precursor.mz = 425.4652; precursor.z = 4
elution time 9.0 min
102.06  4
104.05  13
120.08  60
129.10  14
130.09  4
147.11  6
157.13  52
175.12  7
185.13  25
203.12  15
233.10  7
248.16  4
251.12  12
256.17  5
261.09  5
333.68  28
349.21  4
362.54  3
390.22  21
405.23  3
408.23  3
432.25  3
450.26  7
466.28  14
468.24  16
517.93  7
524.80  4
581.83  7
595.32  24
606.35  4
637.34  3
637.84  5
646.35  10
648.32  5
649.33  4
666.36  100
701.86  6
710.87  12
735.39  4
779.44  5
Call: FMEENGKKEGVTTTK (99%)
Formula: C72H119N19O26S
Monoisotopic mass: 1697.8294 Da
Taxon: Akkermansia muciniphila
Order taken from the database: G6-K7, G10-V11
Marked peaks:
147.11: y1
248.16: y2
349.21: y3
450.26: y4
606.35: y6
735.39: y7
432.25: y8++
524.80: y10++
581.83: y11++
646.35: y12++
710.87: y13++
517.93: y14+++
129.10: y1-H2O
130.09: y1-NH3
637.34: y12-H2O++
701.86: y13-H2O++
251.12: a2
102.06: immonium E
104.05: immonium M
120.08: immonium F
Another precursor seems to contribute: ALAEYKR, 2+, precursor 425.74. Ions: y1 175.12, b2 185.13, b3 256.17, y3 466.28, y4 595.32, y5 666.36, y6 779.44

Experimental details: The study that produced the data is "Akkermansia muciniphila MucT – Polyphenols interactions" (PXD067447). Organism of origin: Akkermansia muciniphila ATCC BAA-835. Recorded for this sample: strain: MucT (ATCC BAA-835); material: cells; medium: basal medium; treatment: vehicle control; time: 12 h. Digestion was done with trypsin. MS instrument: Orbitrap Exploris 480 | fragmentation: HCD.